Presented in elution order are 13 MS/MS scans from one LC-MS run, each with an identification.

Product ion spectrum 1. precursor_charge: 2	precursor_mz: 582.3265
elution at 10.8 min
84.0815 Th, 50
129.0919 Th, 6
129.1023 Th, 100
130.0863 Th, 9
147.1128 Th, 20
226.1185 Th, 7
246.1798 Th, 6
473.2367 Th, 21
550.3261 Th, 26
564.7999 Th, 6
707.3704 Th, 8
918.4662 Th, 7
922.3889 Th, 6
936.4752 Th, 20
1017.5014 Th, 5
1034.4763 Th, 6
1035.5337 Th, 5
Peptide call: KVTQSM(ox)AGVVK
Estimated confidence: confident, 99%
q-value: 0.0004
Annotation: 84.08 -> immonium K-NH3 | 129.10 -> y1-H2O | 130.09 -> y1-NH3 | 147.11 -> y1 | 246.18 -> y2 | 550.33 -> p-CH4SO^2+ | 707.37 -> y7 | 918.47 -> b9 | 936.48 -> y9

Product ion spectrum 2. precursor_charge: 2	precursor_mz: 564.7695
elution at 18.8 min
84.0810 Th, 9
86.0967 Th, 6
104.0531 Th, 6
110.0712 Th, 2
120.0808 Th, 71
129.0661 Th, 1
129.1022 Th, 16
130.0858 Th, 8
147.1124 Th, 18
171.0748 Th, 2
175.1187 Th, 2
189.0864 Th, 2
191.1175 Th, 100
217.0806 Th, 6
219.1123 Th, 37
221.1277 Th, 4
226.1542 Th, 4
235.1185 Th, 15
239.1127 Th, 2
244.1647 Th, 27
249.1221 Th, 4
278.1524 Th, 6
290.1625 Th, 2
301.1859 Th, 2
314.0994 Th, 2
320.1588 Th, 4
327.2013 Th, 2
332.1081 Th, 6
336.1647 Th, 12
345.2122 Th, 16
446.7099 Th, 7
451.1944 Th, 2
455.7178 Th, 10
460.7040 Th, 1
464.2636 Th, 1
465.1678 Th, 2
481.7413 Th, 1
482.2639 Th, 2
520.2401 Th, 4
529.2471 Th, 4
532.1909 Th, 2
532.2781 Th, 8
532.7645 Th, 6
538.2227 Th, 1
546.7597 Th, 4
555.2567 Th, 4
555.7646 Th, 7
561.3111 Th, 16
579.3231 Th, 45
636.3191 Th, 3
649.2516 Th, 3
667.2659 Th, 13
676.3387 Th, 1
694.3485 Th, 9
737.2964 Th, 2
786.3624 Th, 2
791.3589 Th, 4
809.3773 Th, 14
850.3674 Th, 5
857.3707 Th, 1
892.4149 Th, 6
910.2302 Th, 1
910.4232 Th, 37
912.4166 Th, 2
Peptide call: AFTDDPHTPK
Estimated confidence: confident, 99%
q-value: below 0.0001
Annotation: 84.08 -> immonium K-NH3 | 110.07 -> immonium H | 120.08 -> immonium F | 129.10 -> y1-H2O | 130.09 -> y1-NH3 | 147.11 -> y1 | 189.09 -> internal-TD-CO | 191.12 -> a2 | 217.08 -> internal-TD | 219.11 -> b2 | 221.13 -> internal-FT-CO | 226.15 -> y2-H2O | 235.12 -> internal-PH | 239.11 -> internal-HT | 244.16 -> y2 | 249.12 -> internal-FT | 290.16 -> y5^2+ | 314.10 -> internal-TDD-H2O | 320.16 -> b3 | 327.20 -> y3-H2O | 332.11 -> internal-TDD | 336.16 -> internal-PHT | 345.21 -> y3 | 446.71 -> y8-H2O^2+ | 451.19 -> internal-DPHT | 455.72 -> y8^2+ | 464.26 -> y4-H2O | 465.17 -> internal-DDPH | 520.24 -> y9-H2O^2+ | 529.25 -> y9^2+ | 555.76 -> p-H2O^2+ | 561.31 -> y5-H2O | 579.32 -> y5 | 676.34 -> y6-H2O | 694.35 -> y6 | 791.36 -> y7-H2O | 809.38 -> y7 | 892.41 -> y8-H2O | 910.42 -> y8

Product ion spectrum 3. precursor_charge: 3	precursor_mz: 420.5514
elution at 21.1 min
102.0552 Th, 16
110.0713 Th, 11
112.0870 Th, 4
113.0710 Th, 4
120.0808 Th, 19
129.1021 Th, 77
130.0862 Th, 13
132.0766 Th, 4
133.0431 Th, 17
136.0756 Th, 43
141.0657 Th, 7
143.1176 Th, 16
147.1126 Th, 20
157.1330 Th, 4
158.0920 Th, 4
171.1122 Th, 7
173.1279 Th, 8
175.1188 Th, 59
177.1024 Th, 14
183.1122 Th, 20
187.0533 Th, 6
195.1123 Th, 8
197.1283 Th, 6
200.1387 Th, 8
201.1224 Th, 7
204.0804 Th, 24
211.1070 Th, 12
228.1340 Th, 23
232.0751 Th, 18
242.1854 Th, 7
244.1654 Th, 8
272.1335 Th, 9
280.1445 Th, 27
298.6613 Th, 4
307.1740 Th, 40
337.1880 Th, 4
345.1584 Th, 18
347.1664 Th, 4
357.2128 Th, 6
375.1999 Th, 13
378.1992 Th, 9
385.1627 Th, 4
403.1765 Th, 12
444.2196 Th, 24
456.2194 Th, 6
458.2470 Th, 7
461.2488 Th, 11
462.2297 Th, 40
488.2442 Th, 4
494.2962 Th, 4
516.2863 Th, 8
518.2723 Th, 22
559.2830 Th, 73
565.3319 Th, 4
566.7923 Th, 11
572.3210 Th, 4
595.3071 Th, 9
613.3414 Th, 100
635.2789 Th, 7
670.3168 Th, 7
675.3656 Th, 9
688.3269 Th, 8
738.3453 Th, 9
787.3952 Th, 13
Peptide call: C(cam)AIKVEPSAER
Estimated confidence: confident, 99%
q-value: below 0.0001
Annotation: 102.06 -> immonium E | 112.09 -> immonium R-NH3 | 133.04 -> a1 | 158.09 -> y1-NH3 | 175.12 -> y1 | 204.08 -> a2 | 232.08 -> b2 | 280.14 -> y5^2+ | 345.16 -> b3 | 357.21 -> internal-KVE | 375.20 -> y3 | 444.22 -> y4-H2O | 458.25 -> y8^2+ | 462.23 -> y4 | 559.28 -> y5 | 572.32 -> b5 | 670.32 -> y6-H2O | 688.33 -> y6 | 787.40 -> y7

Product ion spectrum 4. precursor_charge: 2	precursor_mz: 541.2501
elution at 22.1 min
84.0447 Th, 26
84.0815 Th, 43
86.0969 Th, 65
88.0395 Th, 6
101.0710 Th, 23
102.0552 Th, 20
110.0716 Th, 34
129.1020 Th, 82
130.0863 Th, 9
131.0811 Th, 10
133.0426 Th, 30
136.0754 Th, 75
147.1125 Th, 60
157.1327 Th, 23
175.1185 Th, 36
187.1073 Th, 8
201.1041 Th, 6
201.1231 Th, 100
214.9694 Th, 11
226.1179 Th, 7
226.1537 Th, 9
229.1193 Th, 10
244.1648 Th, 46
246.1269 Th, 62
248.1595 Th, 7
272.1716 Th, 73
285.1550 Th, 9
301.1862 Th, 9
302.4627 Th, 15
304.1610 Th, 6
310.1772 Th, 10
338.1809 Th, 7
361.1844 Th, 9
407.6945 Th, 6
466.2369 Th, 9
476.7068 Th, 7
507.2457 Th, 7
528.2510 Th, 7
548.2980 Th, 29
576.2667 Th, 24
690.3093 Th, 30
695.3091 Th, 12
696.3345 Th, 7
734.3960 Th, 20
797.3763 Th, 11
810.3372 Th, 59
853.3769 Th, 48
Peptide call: DIYNSQGER
Estimated confidence: confident, 99%
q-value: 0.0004
Annotation: 84.04 -> immonium E-H2O | 86.10 -> immonium L/I | 88.04 -> a1 | 101.07 -> immonium Q | 102.06 -> immonium E | 136.08 -> immonium Y | 175.12 -> y1 | 201.12 -> a2 | 229.12 -> b2 | 304.16 -> y2 | 361.18 -> y3 | 576.27 -> y5 | 690.31 -> y6 | 853.38 -> y7

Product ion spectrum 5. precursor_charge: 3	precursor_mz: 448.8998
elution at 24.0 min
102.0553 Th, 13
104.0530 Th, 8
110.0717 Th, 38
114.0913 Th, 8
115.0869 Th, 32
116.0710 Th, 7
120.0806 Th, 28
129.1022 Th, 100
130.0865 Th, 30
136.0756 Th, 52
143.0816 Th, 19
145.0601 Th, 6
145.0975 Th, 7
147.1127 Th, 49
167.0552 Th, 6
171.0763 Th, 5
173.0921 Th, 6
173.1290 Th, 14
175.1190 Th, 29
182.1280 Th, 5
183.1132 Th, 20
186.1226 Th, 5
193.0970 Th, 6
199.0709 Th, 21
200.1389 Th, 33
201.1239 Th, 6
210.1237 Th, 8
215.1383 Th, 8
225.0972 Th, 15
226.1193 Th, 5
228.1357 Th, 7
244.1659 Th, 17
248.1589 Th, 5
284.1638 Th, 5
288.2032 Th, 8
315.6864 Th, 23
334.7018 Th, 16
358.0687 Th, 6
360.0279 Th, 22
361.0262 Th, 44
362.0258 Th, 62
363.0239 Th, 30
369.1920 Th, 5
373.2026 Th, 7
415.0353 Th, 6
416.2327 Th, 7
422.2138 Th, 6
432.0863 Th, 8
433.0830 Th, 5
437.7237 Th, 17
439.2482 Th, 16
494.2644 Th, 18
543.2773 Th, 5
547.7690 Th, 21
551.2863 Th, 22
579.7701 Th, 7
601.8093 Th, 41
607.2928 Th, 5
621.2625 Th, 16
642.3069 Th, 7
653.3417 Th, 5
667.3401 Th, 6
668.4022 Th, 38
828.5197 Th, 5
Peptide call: AATNIEDGELRR
Estimated confidence: confident, 99%
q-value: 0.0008
Annotation: 102.06 -> immonium E | 115.09 -> a2 | 143.08 -> b2 | 175.12 -> y1 | 226.12 -> b3-H2O | 315.69 -> y5^2+ | 373.20 -> y6^2+ | 437.72 -> y7^2+ | 494.26 -> y8^2+ | 551.29 -> y9^2+ | 601.81 -> y10^2+

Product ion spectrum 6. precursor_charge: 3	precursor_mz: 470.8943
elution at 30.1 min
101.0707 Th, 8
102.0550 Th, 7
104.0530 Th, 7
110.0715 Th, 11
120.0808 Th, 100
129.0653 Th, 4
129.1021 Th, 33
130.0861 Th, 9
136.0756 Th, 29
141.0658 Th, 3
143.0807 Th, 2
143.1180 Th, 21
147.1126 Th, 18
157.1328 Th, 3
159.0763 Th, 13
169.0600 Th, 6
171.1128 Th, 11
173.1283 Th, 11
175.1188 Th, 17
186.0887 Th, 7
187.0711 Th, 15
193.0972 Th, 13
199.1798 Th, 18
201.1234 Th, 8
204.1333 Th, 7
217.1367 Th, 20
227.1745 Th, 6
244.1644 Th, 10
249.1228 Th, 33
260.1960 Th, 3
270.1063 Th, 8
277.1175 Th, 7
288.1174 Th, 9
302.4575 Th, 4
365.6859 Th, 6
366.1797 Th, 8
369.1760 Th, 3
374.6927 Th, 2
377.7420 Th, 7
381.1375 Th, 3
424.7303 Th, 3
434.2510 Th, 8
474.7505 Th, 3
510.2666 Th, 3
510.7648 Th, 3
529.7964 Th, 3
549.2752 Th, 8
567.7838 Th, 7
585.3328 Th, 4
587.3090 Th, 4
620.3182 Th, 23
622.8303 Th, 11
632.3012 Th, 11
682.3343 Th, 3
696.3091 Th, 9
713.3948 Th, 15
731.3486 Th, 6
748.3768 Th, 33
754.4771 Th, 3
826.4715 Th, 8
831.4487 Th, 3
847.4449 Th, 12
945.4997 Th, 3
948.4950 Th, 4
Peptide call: TSM(ox)EVVQAC(cam)TLR
Estimated confidence: fairly confident, 90%
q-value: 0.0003
Annotation: 101.07 -> immonium Q | 102.06 -> immonium E | 104.05 -> immonium M | 175.12 -> y1 | 365.69 -> y6-H2O^2+ | 366.18 -> y6-NH3^2+ | 374.69 -> y6^2+ | 549.28 -> y4 | 620.32 -> y5 | 731.35 -> y6-NH3 | 748.38 -> y6 | 847.44 -> y7

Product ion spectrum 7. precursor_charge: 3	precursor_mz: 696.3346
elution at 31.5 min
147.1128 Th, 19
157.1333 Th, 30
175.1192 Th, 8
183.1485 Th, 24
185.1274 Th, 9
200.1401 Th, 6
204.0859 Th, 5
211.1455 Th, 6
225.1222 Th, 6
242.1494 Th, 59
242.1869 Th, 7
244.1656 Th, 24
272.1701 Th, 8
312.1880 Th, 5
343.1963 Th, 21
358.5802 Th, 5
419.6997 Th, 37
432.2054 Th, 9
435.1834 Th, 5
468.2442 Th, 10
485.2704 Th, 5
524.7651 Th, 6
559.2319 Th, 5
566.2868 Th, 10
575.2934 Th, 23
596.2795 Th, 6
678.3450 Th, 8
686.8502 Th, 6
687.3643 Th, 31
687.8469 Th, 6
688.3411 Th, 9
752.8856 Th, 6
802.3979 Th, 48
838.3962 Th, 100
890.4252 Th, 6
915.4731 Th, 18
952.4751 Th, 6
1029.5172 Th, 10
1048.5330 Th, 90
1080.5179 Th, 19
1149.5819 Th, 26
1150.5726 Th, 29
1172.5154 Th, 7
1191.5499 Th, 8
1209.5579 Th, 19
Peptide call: IKNEDDNQTNIDESNLPK
Estimated confidence: confident, 99%
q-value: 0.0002
Annotation: 147.11 -> y1 | 242.19 -> b2 | 244.17 -> y2 | 468.24 -> b4-NH3 | 485.27 -> b4 | 686.85 -> y12^2+ | 687.36 -> y6 | 802.40 -> y7 | 915.47 -> y8 | 1029.52 -> y9 | 1172.52 -> b10
Looks chimeric with: LQTPIPTAHC(cam)PR, charge 2, m/z 695.87; its peaks: 175.12 -> y1 | 242.15 -> b2 | 272.17 -> y2 | 343.20 -> b3 | 432.21 -> y3 | 838.40 -> y7 | 1048.53 -> y9 | 1149.58 -> y10

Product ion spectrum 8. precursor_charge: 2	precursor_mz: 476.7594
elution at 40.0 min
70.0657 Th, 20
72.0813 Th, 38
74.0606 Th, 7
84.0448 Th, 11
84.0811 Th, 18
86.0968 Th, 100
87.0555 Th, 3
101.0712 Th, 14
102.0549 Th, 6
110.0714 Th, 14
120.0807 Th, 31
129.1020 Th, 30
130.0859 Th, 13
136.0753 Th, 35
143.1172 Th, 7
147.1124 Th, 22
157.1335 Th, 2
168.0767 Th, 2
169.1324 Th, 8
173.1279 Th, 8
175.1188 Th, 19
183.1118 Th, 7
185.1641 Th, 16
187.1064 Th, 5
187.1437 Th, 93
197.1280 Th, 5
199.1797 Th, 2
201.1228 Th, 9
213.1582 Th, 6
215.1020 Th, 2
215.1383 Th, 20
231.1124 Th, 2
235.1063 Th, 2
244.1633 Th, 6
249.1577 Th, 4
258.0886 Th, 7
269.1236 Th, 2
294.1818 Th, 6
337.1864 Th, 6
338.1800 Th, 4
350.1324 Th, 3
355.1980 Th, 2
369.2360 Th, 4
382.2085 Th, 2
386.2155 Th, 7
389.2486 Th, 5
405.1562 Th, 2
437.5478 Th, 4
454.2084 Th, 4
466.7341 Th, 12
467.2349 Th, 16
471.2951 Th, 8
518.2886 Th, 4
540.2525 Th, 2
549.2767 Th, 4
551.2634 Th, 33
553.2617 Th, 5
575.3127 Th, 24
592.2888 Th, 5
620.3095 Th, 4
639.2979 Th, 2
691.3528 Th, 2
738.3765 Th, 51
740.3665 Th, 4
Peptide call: TLYGEITR
Estimated confidence: confident, 99%
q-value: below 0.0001
Annotation: 74.06 -> a1 | 84.04 -> immonium E-H2O | 86.10 -> immonium L/I | 102.05 -> immonium E | 136.08 -> immonium Y | 175.12 -> y1 | 187.14 -> a2 | 197.13 -> b2-H2O | 215.14 -> b2 | 350.13 -> internal-YGE | 389.25 -> y3 | 518.29 -> y4 | 575.31 -> y5 | 738.38 -> y6

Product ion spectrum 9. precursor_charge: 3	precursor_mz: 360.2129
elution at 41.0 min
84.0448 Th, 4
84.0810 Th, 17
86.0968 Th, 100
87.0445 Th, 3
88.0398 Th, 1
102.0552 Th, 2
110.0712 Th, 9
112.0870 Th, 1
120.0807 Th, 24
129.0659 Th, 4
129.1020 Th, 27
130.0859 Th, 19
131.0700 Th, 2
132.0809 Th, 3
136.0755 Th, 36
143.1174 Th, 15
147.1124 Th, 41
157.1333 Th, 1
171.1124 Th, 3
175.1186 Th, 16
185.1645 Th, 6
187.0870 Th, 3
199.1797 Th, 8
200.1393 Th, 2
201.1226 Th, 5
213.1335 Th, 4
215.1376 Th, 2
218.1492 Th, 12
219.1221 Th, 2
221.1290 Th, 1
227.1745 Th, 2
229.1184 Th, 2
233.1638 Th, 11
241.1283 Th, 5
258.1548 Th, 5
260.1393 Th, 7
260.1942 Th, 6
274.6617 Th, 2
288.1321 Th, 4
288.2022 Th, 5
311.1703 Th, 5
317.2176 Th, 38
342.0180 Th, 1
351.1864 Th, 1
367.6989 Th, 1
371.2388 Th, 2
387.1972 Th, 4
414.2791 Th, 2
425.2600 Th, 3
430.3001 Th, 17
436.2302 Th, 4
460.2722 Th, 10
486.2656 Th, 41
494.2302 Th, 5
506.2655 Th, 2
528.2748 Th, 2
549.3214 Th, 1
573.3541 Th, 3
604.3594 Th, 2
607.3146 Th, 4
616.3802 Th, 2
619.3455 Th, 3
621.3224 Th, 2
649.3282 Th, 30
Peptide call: TRIDYIGLK
Estimated confidence: confident, 99%
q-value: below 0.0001
Annotation: 84.08 -> immonium K-NH3 | 86.10 -> immonium L/I | 88.04 -> immonium D | 112.09 -> immonium R-NH3 | 129.10 -> y1-H2O | 130.09 -> y1-NH3 | 136.08 -> immonium Y | 143.12 -> internal-IG-CO | 147.11 -> y1 | 171.11 -> internal-IG | 201.12 -> internal-ID-CO | 229.12 -> internal-ID | 241.13 -> b2-NH3 | 258.15 -> b2 | 260.19 -> y2 | 317.22 -> y3 | 371.24 -> b3 | 430.30 -> y4 | 486.27 -> b4 | 649.33 -> b5

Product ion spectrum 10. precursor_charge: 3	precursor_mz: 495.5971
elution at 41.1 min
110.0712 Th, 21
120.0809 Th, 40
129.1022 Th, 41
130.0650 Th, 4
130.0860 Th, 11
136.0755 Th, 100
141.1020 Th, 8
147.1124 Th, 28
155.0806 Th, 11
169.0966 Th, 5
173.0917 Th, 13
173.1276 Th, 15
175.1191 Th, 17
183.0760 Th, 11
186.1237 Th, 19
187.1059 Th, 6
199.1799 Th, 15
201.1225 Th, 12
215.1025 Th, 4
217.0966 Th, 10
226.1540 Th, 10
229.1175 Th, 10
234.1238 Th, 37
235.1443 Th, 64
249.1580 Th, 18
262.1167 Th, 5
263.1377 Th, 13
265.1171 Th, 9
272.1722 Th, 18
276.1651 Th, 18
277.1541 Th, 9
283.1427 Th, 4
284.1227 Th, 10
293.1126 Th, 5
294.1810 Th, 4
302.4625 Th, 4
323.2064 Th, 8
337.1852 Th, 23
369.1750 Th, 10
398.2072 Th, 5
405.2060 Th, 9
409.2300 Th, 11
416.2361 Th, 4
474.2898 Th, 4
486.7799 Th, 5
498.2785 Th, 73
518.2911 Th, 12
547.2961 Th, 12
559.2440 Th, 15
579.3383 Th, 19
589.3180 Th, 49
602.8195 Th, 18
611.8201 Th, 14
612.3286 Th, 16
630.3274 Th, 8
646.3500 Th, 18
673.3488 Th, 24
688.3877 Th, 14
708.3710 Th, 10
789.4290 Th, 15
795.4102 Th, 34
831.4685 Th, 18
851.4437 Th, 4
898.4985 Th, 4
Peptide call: NFLDPPKPVESNK
Estimated confidence: fairly confident, 90%
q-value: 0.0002
Annotation: 120.08 -> immonium F | 129.10 -> y1-H2O | 130.09 -> y1-NH3 | 147.11 -> y1 | 234.12 -> a2 | 262.12 -> b2 | 323.21 -> internal-PPK | 398.21 -> b7-NH3^2+ | 498.28 -> y9^2+ | 612.33 -> y11^2+ | 673.35 -> y6 | 795.41 -> b7-NH3 | 898.50 -> y8

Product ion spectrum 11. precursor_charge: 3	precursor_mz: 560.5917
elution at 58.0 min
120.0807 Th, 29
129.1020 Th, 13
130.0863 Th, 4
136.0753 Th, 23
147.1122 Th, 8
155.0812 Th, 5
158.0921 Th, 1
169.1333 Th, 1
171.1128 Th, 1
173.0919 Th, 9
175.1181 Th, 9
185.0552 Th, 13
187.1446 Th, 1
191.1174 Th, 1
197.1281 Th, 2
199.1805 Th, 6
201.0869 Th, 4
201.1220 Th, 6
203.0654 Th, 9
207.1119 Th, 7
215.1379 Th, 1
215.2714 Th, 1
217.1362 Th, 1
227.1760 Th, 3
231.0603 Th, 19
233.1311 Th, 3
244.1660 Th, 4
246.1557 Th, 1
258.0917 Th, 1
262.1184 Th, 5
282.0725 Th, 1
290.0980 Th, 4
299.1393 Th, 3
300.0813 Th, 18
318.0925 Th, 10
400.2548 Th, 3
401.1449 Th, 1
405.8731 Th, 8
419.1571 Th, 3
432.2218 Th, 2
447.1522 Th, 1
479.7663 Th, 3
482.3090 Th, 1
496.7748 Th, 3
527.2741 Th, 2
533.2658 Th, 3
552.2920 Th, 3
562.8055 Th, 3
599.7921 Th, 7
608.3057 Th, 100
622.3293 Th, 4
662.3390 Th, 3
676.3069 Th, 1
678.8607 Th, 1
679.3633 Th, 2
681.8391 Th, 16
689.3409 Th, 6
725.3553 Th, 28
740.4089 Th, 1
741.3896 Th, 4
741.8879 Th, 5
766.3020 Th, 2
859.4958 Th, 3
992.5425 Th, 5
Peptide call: DDSFPC(cam)LRPIC(cam)SGR
Estimated confidence: fairly confident, 90%
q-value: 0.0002
Annotation: 120.08 -> immonium F | 158.09 -> y1-NH3 | 175.12 -> y1 | 203.07 -> a2 | 231.06 -> b2 | 258.09 -> internal-PC(cam) | 290.10 -> a3 | 300.08 -> b3-H2O | 318.09 -> b3 | 447.15 -> b4-H2O | 479.77 -> y8^2+ | 527.27 -> internal-PC(cam)LR | 599.79 -> y10-NH3^2+ | 608.31 -> y10^2+ | 681.84 -> y11^2+ | 689.34 -> y6 | 725.36 -> y12^2+

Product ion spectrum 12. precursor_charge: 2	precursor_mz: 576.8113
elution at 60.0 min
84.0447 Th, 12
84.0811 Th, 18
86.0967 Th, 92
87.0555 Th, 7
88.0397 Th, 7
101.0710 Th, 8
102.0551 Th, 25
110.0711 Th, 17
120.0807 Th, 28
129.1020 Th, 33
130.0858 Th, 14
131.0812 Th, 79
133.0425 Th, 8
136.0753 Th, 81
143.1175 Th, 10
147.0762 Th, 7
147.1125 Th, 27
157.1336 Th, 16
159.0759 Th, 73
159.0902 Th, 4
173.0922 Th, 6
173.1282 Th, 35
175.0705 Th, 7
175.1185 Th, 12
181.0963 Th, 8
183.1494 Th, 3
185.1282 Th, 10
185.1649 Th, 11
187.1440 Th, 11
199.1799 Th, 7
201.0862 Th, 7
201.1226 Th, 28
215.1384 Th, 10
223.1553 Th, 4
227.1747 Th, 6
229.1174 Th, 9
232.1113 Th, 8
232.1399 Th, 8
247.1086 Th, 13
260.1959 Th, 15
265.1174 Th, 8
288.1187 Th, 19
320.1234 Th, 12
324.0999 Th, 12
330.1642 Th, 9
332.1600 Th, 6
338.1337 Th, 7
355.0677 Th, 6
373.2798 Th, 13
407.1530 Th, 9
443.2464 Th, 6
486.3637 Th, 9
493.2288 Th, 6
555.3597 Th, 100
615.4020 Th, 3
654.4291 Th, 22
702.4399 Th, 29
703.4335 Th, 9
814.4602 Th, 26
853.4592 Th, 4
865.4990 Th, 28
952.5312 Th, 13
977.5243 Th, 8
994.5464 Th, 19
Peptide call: SAEYSELLLK
Estimated confidence: confident, 99%
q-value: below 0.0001
Annotation: 84.04 -> immonium E-H2O | 84.08 -> immonium K-NH3 | 86.10 -> immonium L/I | 102.06 -> immonium E | 129.10 -> y1-H2O | 130.09 -> y1-NH3 | 131.08 -> a2 | 136.08 -> immonium Y | 147.11 -> y1 | 159.08 -> b2 | 173.09 -> internal-AE-CO | 199.18 -> internal-LL-CO | 201.09 -> internal-AE | 227.17 -> internal-LL | 260.20 -> y2 | 288.12 -> b3 | 330.16 -> internal-SEL | 373.28 -> y3 | 443.25 -> internal-SELL | 486.36 -> y4 | 493.23 -> internal-YSEL | 615.40 -> y5 | 702.44 -> y6 | 865.50 -> y7 | 977.52 -> y8-NH3 | 994.55 -> y8
Looks chimeric with: SSYC(cam)VPILGR, charge 2, m/z 576.30; its peaks: 175.07 -> b2 | 175.12 -> y1 | 232.14 -> y2 | 338.13 -> b3 | 555.36 -> y5 | 654.43 -> y6 | 814.46 -> y7

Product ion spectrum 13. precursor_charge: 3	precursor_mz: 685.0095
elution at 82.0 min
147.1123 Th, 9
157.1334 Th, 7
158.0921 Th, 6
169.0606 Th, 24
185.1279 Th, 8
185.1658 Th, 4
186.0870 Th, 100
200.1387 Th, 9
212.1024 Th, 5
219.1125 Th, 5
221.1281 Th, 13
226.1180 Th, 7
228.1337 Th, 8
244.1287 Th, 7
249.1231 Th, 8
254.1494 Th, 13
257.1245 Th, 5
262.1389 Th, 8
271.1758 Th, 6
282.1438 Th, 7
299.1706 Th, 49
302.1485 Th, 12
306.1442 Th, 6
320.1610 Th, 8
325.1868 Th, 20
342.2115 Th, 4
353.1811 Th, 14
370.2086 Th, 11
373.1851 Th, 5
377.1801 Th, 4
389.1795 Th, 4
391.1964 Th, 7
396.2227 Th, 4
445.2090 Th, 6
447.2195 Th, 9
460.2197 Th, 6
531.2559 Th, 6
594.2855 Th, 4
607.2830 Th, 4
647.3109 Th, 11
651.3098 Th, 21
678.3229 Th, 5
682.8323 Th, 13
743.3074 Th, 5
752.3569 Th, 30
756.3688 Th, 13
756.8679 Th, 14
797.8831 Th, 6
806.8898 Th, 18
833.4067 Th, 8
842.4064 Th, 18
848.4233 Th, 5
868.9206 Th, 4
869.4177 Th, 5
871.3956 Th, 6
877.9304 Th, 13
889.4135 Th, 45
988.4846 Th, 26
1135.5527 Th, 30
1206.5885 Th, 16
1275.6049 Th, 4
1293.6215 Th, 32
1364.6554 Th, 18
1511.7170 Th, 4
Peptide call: ANLAATFASAFVHTGFGQDK
Estimated confidence: confident, 99%
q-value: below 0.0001
Annotation: 147.11 -> y1 | 157.13 -> internal-LA-CO | 158.09 -> a2 | 169.06 -> b2-NH3 | 185.13 -> internal-LA | 186.09 -> b2 | 200.14 -> internal-NL-CO | 219.11 -> internal-FA | 221.13 -> internal-TF-CO | 228.13 -> internal-NL | 244.13 -> y2-H2O | 249.12 -> internal-TF | 262.14 -> y2 | 271.18 -> a3 | 282.14 -> b3-NH3 | 299.17 -> b3 | 302.15 -> internal-ATF-H2O | 306.14 -> internal-FAS | 320.16 -> internal-ATF | 342.21 -> a4 | 353.18 -> b4-NH3 | 370.21 -> b4 | 377.18 -> internal-FASA | 391.20 -> internal-AATF | 445.21 -> y8^2+ | 447.22 -> y4 | 594.29 -> y5 | 647.31 -> y12^2+ | 651.31 -> y6 | 682.83 -> y13^2+ | 752.36 -> y7 | 756.37 -> y14^2+ | 756.87 -> y14^2+ iso1 | 797.88 -> y15-H2O^2+ | 806.89 -> y15^2+ | 833.41 -> y16-H2O^2+ | 842.41 -> y16^2+ | 868.92 -> y17-H2O^2+ | 869.42 -> y17-NH3^2+ | 871.40 -> y8-H2O | 877.93 -> y17^2+ | 889.41 -> y8 | 988.48 -> y9 | 1135.55 -> y10 | 1206.59 -> y11 | 1275.60 -> y12-H2O | 1293.62 -> y12 | 1364.66 -> y13 | 1511.72 -> y14

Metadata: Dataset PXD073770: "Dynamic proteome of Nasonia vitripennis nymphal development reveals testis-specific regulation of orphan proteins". The sample is from Nasonia vitripennis. Proteins were subjected to digestion with trypsin. The mass spectrometer used for acquisition was Q Exactive HF.